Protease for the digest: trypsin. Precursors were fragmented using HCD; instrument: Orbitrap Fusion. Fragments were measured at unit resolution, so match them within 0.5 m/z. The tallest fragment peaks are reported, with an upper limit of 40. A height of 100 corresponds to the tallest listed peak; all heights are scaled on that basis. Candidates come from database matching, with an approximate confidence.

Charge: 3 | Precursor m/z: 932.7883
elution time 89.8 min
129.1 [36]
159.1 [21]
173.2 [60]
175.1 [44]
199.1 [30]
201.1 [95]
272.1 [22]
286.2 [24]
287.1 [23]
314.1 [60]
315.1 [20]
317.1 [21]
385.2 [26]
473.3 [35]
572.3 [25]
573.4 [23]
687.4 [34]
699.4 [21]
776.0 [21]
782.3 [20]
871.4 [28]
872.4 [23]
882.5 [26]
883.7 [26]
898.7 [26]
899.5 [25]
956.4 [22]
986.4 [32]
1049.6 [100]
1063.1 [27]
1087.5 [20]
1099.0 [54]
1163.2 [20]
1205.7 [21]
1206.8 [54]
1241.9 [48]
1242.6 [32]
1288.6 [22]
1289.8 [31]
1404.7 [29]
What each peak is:
imm(W): 159.1
a2: 173.2
y1: 175.1
b2: 201.1
a3 or y2-NH3: 286.2
b3: 314.1
b4: 385.2
y4: 473.3
y5 or a6: 572.3
y6: 687.4
b7: 699.4
y20(3+): 776.0
y8: 871.4
y17(2+): 956.4
y9: 986.4
y18(2+): 1049.6
y10: 1087.5
y19(2+): 1099.0
y20(2+): 1163.2
y21(2+): 1206.8
y22(2+): 1241.9
y13: 1404.7
Potential peptides:
1. SLIASQVWDMNFDSDTN[Deamidated]AIDVAVKR	0.95
Modified residues: deamidation on N17
Chemical formula: C121H190N32O42S
Calculated mass: 2795.3436 Da
Precursor mass error: -0.2 ppm
Bonds covered: 14 of 24
Precursor neutral mass: 2795.343 Da